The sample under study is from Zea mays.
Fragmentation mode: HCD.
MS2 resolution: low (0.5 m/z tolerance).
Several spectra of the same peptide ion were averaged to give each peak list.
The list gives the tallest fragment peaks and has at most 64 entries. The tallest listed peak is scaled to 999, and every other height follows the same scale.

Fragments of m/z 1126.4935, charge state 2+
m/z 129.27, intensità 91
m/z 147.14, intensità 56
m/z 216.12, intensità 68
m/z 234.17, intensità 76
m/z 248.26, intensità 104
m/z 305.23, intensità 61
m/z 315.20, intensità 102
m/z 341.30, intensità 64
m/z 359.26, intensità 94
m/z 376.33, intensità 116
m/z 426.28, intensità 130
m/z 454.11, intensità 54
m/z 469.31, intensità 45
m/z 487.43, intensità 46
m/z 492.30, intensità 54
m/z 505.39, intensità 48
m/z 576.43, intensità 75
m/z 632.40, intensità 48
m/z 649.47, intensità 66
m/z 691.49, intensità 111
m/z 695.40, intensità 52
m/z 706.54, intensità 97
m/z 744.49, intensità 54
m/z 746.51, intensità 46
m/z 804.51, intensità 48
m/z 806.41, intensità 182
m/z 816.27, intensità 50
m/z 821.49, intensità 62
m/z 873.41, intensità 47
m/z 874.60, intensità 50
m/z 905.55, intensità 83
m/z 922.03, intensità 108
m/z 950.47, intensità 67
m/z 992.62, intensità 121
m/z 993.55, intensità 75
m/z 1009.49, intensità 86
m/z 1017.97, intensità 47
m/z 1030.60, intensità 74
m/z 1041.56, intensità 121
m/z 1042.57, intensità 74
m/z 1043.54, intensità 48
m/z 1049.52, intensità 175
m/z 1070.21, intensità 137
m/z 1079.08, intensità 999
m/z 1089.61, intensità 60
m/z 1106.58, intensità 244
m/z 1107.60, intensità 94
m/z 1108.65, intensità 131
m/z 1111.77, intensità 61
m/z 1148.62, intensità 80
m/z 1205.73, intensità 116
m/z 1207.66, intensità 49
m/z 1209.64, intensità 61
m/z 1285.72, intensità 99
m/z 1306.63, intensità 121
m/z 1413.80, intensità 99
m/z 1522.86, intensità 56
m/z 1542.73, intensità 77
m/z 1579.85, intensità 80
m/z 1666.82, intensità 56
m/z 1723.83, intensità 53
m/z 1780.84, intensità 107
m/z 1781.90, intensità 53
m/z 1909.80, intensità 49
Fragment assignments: {"147.14": "y_1 +K", "234.17": "y_2 +S", "305.23": "y_3 +A", "376.33": "y_4 +A", "505.39": "y_5 +E", "576.43": "y_6 +A", "691.49": "y_7 +D", "806.41": "y_8 +D", "905.55": "y_9 +V", "992.62": "y_10 +S", "1106.58": "y_11 +N", "1205.73": "y_12 +V", "1306.63": "y_13 +T", "1522.86": "y_15 +SE", "1579.85": "y_16 +G", "1666.82": "y_17 +S", "1723.83": "y_18 +G", "1780.84": "y_19 +G", "359.26": "b_4", "129.27": "y_1-H2O", "216.12": "y_2-H2O", "487.43": "y_5-H2O", "1089.61": "y_11-NH3", "341.30": "b_4-H2O", "454.11": "b_5-H2O", "993.55": "y_10 isotope", "1107.60": "y_11 isotope", "1781.90": "y_19 isotope"}
ID: EDGGIGGSGSETVNSVDDAEAASK, probability 0.99
Backbone bonds with an ion: 19 of 23
Stretches of unproven order: E1-G4, S10-E11